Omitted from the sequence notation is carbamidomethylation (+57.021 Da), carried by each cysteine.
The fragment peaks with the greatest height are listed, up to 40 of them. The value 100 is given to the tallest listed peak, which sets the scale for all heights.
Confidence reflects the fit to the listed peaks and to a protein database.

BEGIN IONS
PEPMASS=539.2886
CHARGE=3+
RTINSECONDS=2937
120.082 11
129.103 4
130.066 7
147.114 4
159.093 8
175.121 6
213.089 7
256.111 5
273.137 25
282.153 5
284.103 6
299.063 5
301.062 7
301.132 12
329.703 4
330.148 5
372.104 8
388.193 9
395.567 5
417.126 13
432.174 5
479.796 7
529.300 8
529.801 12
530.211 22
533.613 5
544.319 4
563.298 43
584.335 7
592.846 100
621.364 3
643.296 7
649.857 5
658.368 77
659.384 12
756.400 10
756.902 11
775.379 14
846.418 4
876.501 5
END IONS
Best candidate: NWMPENIRLVTSR
Confidence: highly likely
Not ruled out: -
Chemical formula: C70H114N22O20S | Mass error: +8.6 ppm | From protein: Neuropilin-1 (NRP1, O14786)
Identified fragments: y1 at 175.121; y8^2+ at 479.796; y9^2+ at 544.319; y10^2+ at 592.846; y10^3+ at 395.567; y11^2+ at 658.368; b2 at 301.132; b3 at 432.174; y10-NH3^2+ at 584.335; y11-NH3^2+ at 649.857; b2-NH3 at 284.103; a2 at 273.137; parent-NH3^3+ at 533.613; W immonium at 159.093

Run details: Derived from Homo sapiens. The sample was digested using trypsin. The data were collected using HCD fragmentation.